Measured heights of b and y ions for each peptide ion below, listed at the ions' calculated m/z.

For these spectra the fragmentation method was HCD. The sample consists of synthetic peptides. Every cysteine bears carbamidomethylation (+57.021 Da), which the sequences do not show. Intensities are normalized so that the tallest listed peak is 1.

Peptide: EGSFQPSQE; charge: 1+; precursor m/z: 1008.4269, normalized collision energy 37
187.071 0.16 = b2
274.103 0.47 = b3
276.119 0.42 = y2
363.151 0.46 = y3
421.172 0.07 = b4
460.204 1.00 = y4

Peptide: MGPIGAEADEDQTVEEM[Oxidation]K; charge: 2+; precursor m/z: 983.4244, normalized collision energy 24
147.113 0.14 = y1
286.122 0.23 = b3
423.191 0.14 = y3
527.265 0.24 = b6
552.233 0.36 = y4
889.393 1.00 = y16++
917.904 0.20 = y17++
1124.478 0.14 = y9
1239.505 0.35 = y10
1310.542 0.46 = y11
1414.615 0.19 = b14
1439.584 0.18 = y12
1510.621 0.18 = y13
1543.658 0.13 = b15
1567.643 0.67 = y14

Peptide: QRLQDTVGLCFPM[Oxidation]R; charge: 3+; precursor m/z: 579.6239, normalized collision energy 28
175.119 0.08 = y1
210.107 0.09 = y3++
263.658 0.02 = b4++
283.641 0.06 = y4++
285.167 0.03 = b2
321.172 0.04 = b5++
322.154 0.02 = y2
363.657 0.29 = y5++
371.696 0.24 = b6++
419.207 0.65 = y3
420.199 0.15 = y6++
421.230 0.05 = b7++
448.710 0.05 = y7++
449.741 0.21 = b8++
498.244 0.07 = y8++
506.283 0.05 = b9++
526.310 0.09 = b4
566.276 0.64 = y4
586.298 0.03 = b10++
641.337 0.21 = b5
659.832 0.01 = b11++
726.306 1.00 = y5
742.384 0.56 = b6
804.903 0.01 = y13++
839.390 0.14 = y6
841.453 0.40 = b7
896.412 0.81 = y7
898.474 0.67 = b8
995.480 0.07 = y8
1011.558 0.21 = b9
1171.589 0.04 = b10
1318.657 0.02 = b11

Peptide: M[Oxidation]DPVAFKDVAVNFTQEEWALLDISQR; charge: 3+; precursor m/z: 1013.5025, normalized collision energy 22
175.119 0.12 = y1
263.070 0.12 = b2
303.178 0.19 = y2
390.210 0.76 = y3
459.191 0.12 = b4
503.294 0.29 = y4
530.228 0.09 = b5
618.321 1.00 = y5
677.296 0.12 = b6
725.855 0.15 = b13++
731.405 0.84 = y6
776.379 0.23 = b14++
794.902 0.09 = y13++
840.409 0.13 = b15++
844.489 0.77 = y7
904.930 0.45 = b16++
915.526 0.74 = y8
920.418 0.07 = b8
925.458 0.10 = y15++
969.451 0.58 = b17++
1019.487 0.14 = b9
1062.491 0.36 = b18++
1090.524 0.13 = b10
1098.009 0.50 = b19++
1101.605 0.55 = y9
1154.551 0.43 = b20++
1189.592 0.31 = b11
1211.093 0.18 = b21++
1230.648 0.29 = y10
1268.607 0.21 = b22++
1303.635 0.14 = b12
1325.149 0.20 = b23++
1359.690 0.27 = y11
1388.719 0.12 = y24++
1450.703 0.08 = b13
1487.749 0.12 = y12
1551.751 0.10 = b14
1588.797 0.12 = y13

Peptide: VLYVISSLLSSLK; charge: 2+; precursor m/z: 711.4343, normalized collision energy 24
147.113 0.07 = y1
213.160 0.49 = b2
260.197 0.04 = y2
347.229 0.16 = y3
376.223 0.58 = b3
434.261 0.14 = y4
474.292 0.02 = y9++
475.292 0.35 = b4
523.826 0.01 = y10++
547.345 0.11 = y5
588.376 0.13 = b5
605.358 0.16 = y11++
660.429 0.08 = y6
661.900 0.02 = y12++
675.408 0.04 = b6
747.461 0.24 = y7
762.440 0.02 = b7
834.493 0.78 = y8
875.524 0.04 = b8
947.577 1.00 = y9
988.608 0.04 = b9
1046.646 0.44 = y10
1075.640 0.03 = b10
1209.709 0.67 = y11
1275.756 0.01 = b12
1322.793 0.02 = y12

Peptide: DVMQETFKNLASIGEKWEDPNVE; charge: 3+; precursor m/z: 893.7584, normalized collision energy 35
148.060 0.91 = y1
215.103 0.66 = b2
247.129 0.82 = y2
346.143 0.24 = b3
361.172 0.05 = y3
458.225 0.61 = y4
474.202 0.19 = b4
490.231 0.03 = b8++
547.253 0.18 = b9++
573.251 0.14 = y5
573.259 0.14 = y9++
603.244 0.29 = b5
603.795 0.21 = b10++
639.313 0.07 = b11++
682.829 0.06 = b12++
704.292 0.19 = b6
851.360 0.12 = b7
896.451 0.04 = b16++
979.455 0.08 = b8
989.491 0.10 = b17++
1016.468 0.15 = y8
1054.012 0.22 = b18++
1093.498 0.27 = b9
1103.537 0.11 = y19++
1111.525 1.00 = b19++
1202.532 0.15 = y10
1206.582 0.12 = b10
1217.073 0.65 = b21++
1277.620 0.10 = b11
1364.651 0.06 = b12
1402.649 0.05 = y12
1477.736 0.04 = b13

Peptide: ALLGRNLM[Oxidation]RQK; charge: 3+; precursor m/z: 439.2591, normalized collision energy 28
147.113 0.01 = y1
185.128 0.10 = b2
275.171 0.01 = y2
298.213 0.01 = b3
346.200 0.01 = y5++
431.272 0.01 = y3
481.272 0.01 = y7++
509.782 0.26 = y8++
521.303 0.01 = b9++
566.324 1.00 = y9++
578.308 0.01 = y4
585.332 0.01 = b10++
622.866 0.13 = y10++
625.378 0.01 = b6
691.392 0.01 = y5
805.435 0.01 = y6

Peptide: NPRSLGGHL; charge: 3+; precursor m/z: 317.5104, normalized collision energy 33
132.102 0.07 = y1
184.606 0.01 = b3++
192.106 0.03 = y4++
269.161 0.58 = y2
326.182 0.19 = y3
368.204 0.21 = b3
370.214 0.04 = y7++
383.204 1.00 = y4
410.215 0.08 = b8++
418.741 0.07 = y8++
455.236 0.05 = b4
496.288 0.03 = y5
568.320 0.64 = b5
583.320 0.03 = y6
682.363 0.01 = b7

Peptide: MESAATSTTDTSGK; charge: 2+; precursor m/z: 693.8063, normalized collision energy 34
147.113 0.12 = y1
204.134 0.15 = y2
261.090 0.91 = b2
291.166 0.15 = y3
348.122 0.35 = b3
392.214 0.36 = y4
419.159 0.08 = b4
507.241 0.16 = y5
608.289 0.19 = y6
709.336 0.33 = y7
796.368 0.69 = y8
897.416 1.00 = y9
968.453 0.74 = y10
1039.490 0.33 = y11
1126.522 0.69 = y12
1255.565 0.10 = y13

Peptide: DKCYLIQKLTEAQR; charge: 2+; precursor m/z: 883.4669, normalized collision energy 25
175.119 0.23 = y1
244.129 0.04 = b2
303.178 0.07 = y2
374.215 0.31 = y3
404.160 0.18 = b3
503.257 0.18 = y4
567.223 0.17 = b4
604.305 0.31 = y5
680.307 0.38 = b5
681.891 0.08 = y11++
717.389 0.47 = y6
761.906 0.82 = y12++
793.391 0.50 = b6
825.953 1.00 = y13++
845.484 0.47 = y7
921.450 0.22 = b7
973.543 0.98 = y8
1049.545 0.16 = b8
1086.627 0.60 = y9
1162.629 0.19 = b9
1199.711 0.24 = y10
1362.774 0.16 = y11

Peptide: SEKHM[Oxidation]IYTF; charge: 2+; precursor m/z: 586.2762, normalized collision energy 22
166.086 0.14 = y1
217.082 0.07 = b2
267.134 0.54 = y2
430.197 0.12 = y3
453.213 0.23 = b7++
478.239 0.23 = y7++
482.236 0.04 = b4
503.737 1.00 = b8++
542.760 0.03 = y8++
543.281 0.03 = y4
629.271 0.07 = b5
742.355 0.25 = b6
827.376 0.07 = y6
905.419 0.53 = b7
955.471 0.09 = y7
1006.466 0.08 = b8

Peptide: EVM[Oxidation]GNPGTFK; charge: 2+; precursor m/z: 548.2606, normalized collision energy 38
147.113 0.15 = y1
229.118 0.07 = b2
275.155 0.02 = y5++
294.181 0.24 = y2
376.154 0.01 = b3
395.229 0.11 = y3
452.250 0.11 = y4
549.303 1.00 = y5
663.346 0.07 = y6
720.367 0.28 = y7
867.403 0.10 = y8

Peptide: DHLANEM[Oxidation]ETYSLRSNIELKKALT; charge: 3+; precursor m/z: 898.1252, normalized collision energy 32
120.066 0.02 = y1
233.150 0.01 = y2
253.093 1.00 = b2
366.177 0.41 = b3
432.282 0.11 = y4
437.214 0.10 = b4
551.257 0.04 = b5
560.377 0.03 = y5
673.461 0.01 = y6
680.300 0.03 = b6
889.394 0.01 = b15++
1007.038 0.02 = y17++
1010.457 0.03 = b17++
1067.000 0.02 = b18++
1128.581 0.02 = y19++
1164.099 0.04 = y20++
1220.641 0.02 = y21++

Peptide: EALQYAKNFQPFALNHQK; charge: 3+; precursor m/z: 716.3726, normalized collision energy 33
147.113 0.22 = y1
201.087 0.38 = b2
275.171 0.11 = y2
314.171 0.12 = b3
412.230 0.19 = y3
442.230 0.04 = b4
477.761 0.26 = y8++
526.273 0.24 = y4
533.272 0.05 = b9++
605.293 0.05 = b5
639.357 0.17 = y5
710.394 0.26 = y6
736.394 0.04 = y12++
853.444 0.05 = y14++
857.463 0.16 = y7
918.468 0.15 = b8
954.516 1.00 = y8
1065.536 0.14 = b9